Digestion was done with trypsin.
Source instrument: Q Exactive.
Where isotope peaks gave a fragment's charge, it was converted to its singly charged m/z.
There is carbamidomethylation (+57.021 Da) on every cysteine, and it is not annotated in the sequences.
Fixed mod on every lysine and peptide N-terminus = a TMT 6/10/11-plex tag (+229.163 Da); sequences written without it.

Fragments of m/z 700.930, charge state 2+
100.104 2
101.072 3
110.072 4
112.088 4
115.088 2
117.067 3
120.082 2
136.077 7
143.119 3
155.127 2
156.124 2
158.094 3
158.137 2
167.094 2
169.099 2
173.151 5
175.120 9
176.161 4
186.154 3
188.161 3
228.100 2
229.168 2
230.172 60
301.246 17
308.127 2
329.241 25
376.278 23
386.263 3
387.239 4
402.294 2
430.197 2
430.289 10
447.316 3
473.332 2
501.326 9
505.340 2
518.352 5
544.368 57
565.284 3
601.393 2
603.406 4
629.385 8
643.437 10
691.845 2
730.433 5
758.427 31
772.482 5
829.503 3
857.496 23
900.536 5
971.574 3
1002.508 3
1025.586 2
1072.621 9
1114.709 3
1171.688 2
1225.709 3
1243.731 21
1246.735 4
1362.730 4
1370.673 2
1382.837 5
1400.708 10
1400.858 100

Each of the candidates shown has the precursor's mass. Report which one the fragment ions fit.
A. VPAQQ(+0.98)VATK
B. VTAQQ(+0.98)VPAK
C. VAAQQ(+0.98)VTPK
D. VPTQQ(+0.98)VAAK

Answer: B, VTAQQ(+0.98)VPAK.

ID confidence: 99%
Interpreted peaks: 101.072 imm Q, 169.099 int(PA), 230.172 whole tag, 301.246 a1, 329.241 b1, 376.278 y1, 402.294 a2, 430.197 int(TAQQ(+0.98)), 430.289 b2, 447.316 y2, 473.332 a3, 501.326 b3, 544.368 y3, 601.393 a4, 629.385 b4, 643.437 y4, 730.433 a5, 758.427 b5, 772.482 y5, 829.503 a6, 857.496 b6, 900.536 y6, 971.574 y7, 1025.586 b8, 1072.621 y8, 1400.858 precursor